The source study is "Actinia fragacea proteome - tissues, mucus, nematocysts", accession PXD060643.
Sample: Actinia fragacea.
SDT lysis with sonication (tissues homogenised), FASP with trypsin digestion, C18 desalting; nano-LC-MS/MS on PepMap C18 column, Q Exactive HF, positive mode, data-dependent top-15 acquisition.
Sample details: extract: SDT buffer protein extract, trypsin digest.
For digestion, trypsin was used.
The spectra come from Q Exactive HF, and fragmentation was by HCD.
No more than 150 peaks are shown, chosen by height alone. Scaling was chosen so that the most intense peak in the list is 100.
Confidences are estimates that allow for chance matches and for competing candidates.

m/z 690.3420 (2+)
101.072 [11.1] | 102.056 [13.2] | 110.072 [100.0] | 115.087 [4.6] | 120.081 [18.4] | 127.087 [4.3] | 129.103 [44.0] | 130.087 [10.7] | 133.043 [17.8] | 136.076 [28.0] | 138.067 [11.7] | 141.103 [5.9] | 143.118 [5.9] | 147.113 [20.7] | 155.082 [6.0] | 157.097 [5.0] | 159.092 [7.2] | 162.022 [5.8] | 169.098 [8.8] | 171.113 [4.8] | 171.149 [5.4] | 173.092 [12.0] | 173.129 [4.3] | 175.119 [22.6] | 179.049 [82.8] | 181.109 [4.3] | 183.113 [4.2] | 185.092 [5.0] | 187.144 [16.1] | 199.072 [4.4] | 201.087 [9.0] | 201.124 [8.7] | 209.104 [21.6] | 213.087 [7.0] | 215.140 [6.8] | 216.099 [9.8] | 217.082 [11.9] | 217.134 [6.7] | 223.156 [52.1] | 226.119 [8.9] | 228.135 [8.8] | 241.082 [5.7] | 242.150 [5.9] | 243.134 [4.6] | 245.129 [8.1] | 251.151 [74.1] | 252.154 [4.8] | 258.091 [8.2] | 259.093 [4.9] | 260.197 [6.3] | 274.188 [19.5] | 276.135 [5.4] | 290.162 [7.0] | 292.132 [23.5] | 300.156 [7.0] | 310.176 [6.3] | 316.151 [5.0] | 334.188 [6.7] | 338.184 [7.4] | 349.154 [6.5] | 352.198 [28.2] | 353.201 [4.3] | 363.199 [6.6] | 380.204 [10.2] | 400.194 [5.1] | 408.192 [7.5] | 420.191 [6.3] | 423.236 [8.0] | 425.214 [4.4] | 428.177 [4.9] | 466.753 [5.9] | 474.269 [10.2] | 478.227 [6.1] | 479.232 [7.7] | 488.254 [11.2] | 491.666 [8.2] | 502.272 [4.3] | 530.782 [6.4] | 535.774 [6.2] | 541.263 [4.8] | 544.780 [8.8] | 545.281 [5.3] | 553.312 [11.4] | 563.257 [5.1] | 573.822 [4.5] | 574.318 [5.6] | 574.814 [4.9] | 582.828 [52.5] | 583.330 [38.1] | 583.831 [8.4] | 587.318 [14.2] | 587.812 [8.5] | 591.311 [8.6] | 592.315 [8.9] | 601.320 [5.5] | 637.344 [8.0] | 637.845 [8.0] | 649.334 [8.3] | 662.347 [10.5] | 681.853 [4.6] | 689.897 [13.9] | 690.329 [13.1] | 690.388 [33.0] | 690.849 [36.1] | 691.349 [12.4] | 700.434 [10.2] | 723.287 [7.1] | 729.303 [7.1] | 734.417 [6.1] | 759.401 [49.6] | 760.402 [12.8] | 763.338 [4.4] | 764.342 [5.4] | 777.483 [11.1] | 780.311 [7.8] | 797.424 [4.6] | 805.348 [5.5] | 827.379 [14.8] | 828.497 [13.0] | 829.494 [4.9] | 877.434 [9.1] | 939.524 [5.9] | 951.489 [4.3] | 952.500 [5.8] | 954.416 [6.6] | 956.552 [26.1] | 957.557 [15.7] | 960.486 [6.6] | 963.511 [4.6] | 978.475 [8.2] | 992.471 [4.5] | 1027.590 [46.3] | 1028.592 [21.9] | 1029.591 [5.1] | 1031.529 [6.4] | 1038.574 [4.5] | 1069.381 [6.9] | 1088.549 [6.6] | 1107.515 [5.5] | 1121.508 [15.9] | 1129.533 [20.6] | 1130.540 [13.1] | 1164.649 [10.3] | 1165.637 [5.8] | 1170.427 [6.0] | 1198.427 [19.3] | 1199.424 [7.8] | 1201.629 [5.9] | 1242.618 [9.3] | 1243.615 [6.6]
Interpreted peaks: 179.049 -> y1 +C[+57.0215] | 292.132 -> y2 +L | 349.154 -> y3 +G | 420.191 -> y4 +A | 827.379 -> y7 +PFY | 1129.533 -> y10 +SSK | 1242.618 -> y11 +L | 251.151 -> b2 +HL | 338.184 -> b3 +S | 425.214 -> b4 +S | 553.312 -> b5 +K | 797.424 -> b7 +PF | 960.486 -> b8 +Y | 1031.529 -> b9 +A | 1088.549 -> b10 +G | 544.780 -> b10++ | 1201.629 -> b11 +L | 601.320 -> b11++ | 535.774 -> b10-H2O++ | 592.315 -> b11-H2O++ | 223.156 -> a2 | 242.150 -> internal AGL | 408.192 -> internal PFY | 479.232 -> internal PFYA | 649.334 -> internal PFYAGL | 110.072 -> imm. H | 120.081 -> imm. F | 133.043 -> imm. C(cam) | 136.076 -> imm. Y | 252.154 -> b2 isotope | 545.281 -> b10++ isotope | 1130.540 -> y10 isotope | 1243.615 -> y11 isotope
Plausible peptides:
- HLSSKPFYAGLC[+57.0215] (99%)
Modifications: carbamidomethylation on C12
Chemical formula: C63H94N16O17S
Calculated monoisotopic mass: 1378.6704 Da
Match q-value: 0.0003
Protein match: Nucleoside diphosphate kinase (LOC116296968, A0A6P8I8H1)
Protein positions: 55-66
Order not fixed by the main ion series: P6-F7